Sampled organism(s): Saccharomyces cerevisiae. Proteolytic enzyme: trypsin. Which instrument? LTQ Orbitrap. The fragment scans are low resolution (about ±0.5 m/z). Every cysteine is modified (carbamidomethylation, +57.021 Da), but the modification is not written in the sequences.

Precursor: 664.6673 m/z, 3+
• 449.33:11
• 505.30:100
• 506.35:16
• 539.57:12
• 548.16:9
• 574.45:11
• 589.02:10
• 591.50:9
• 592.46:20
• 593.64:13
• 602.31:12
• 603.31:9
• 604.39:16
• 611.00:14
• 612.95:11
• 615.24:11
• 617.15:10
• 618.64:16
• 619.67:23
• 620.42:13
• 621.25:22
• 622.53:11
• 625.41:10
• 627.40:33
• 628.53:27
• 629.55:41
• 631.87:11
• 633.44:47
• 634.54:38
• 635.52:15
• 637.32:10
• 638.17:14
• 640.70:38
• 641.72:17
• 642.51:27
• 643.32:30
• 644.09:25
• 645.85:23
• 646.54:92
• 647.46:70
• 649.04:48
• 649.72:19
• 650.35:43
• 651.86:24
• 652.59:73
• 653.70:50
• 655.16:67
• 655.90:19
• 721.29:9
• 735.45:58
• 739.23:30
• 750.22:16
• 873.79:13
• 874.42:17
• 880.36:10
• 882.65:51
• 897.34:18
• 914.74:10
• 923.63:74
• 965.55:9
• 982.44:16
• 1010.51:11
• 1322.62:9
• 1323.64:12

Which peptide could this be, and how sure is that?
NNPPVVEFINESFPNFK
Probability: 0.99

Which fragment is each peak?
b8^2+ 449.33
y4 505.30
y4 isotope 506.35
y9^2+ 548.16
b6 621.25
b11^2+ 627.40
y6-18 721.29
b13-18^2+ or y12^2+ 735.45
y6 739.23
b7 750.22
y15^2+ 882.65
b8 897.34
b16^2+ 923.63
y8 982.44
b9 1010.51

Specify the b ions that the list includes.
b6, b7, b8, b9, b11 and b16.